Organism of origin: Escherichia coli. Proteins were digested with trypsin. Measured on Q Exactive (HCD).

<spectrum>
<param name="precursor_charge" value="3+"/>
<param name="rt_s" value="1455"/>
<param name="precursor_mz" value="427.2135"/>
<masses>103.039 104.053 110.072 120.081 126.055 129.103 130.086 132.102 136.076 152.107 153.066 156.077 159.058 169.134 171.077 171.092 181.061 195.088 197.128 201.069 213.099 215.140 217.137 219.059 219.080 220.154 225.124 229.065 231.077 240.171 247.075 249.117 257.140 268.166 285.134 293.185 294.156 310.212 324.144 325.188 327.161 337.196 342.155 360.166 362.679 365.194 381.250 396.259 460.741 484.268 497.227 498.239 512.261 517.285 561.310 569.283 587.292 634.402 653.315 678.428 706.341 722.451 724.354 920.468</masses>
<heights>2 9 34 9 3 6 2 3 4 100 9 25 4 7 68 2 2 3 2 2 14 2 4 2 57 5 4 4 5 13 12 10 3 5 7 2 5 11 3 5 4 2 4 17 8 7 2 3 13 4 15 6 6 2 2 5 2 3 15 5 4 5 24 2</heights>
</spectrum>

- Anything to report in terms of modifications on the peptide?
  Yes, as follows: crotonylation on K4.

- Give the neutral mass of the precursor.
  Computed: 1278.619 Da. Method: (m/z − 1.00728) × 3.

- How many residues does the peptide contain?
  A total of 11 residues.

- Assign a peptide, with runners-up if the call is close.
  DMLK(cr)AGVHFGH (fairly high)

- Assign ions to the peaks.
  y1+ at 156.077 | y2+ at 213.099 | y4+ at 497.227 | y4++ at 249.117 | y6+ at 653.315 | y6++ at 327.161 | y7+ at 724.354 | y7++ at 362.679 | y9++ at 517.285 | b2+ at 247.075 | b8+ at 920.468 | b8++ at 460.741 | y2-H2O+ at 195.088 | y3-H2O+ at 342.155 | b2-H2O+ at 229.065 | a2+ at 219.080 | internal-K(cr)A-CO at 240.171 | internal-HF-CO at 257.140 | internal-K(cr)A at 268.166 | internal-HF at 285.134 | internal-GVH at 294.156 | internal-LK(cr) at 310.212 | internal-K(cr)AG at 325.188 | internal-AGVH at 365.194 | internal-LK(cr)A at 381.250 | imm M at 104.053 | imm H at 110.072 | imm F at 120.081

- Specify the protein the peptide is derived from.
  Small ribosomal subunit protein uS2 (rpsB, P0A7V2), residues 8 to 18.

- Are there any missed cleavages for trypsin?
  None present.